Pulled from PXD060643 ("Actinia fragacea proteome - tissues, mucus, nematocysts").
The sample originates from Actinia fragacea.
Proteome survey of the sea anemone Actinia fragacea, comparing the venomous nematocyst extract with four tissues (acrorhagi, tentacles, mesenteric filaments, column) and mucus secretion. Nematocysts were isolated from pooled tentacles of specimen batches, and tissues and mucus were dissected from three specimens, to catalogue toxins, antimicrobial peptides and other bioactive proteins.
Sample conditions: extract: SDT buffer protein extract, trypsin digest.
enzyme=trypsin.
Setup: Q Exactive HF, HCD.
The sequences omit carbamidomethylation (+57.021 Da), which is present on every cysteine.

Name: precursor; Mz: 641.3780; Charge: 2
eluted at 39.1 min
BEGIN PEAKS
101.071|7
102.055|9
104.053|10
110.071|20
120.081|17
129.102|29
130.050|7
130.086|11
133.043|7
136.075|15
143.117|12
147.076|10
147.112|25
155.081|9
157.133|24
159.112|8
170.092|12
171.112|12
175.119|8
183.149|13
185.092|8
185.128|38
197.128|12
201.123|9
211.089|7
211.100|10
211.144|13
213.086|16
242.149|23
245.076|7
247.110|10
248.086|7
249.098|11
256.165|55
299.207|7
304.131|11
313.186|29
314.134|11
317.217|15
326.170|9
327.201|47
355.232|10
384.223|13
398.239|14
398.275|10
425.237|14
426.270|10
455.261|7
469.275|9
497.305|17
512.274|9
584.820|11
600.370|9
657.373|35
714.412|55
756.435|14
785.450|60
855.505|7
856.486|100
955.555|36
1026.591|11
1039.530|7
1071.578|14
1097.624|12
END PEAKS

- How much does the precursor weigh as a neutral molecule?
  First m/z − 1.00728, then × 2: 1280.741 Da.

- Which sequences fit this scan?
  - ALAAVAAGGPSVGIK, probability 99%

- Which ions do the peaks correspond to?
  y1-H2O+ at 129.102 | y1-NH3+ at 130.086 | internal-AV-CO at 143.117 | y1+ at 147.112 | internal-GP at 155.081 | a2+ at 157.133 | internal-AV at 171.112 | internal-PS at 185.092 | b2+ at 185.128 | internal-AAV at 242.149 | b3+ at 256.165 | y3-H2O+ at 299.207 | internal-AAVA at 313.186 | y3+ at 317.217 | b4+ at 327.201 | internal-LAAV at 355.232 | y9-H2O++ at 384.223 | y4-H2O+ at 398.275 | b5+ at 426.270 | y11-H2O++ at 469.275 | b6+ at 497.305 | y6+ at 600.370 | y8+ at 714.412 | y9+ at 785.450 | y10+ at 856.486 | y11+ at 955.555 | y12+ at 1026.591 | y13+ at 1097.624

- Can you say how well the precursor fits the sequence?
  Theoretical m/z 641.3799; mass error -3.0 ppm.

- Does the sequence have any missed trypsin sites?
  Count: 0.

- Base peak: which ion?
  m/z 856.486 is due to y10+, that is, the last 10 residues (AAGGPSVGIK), charge 1+.

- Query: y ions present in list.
  y1, y3, y6, y8, y9, y10, y11, y12 and y13.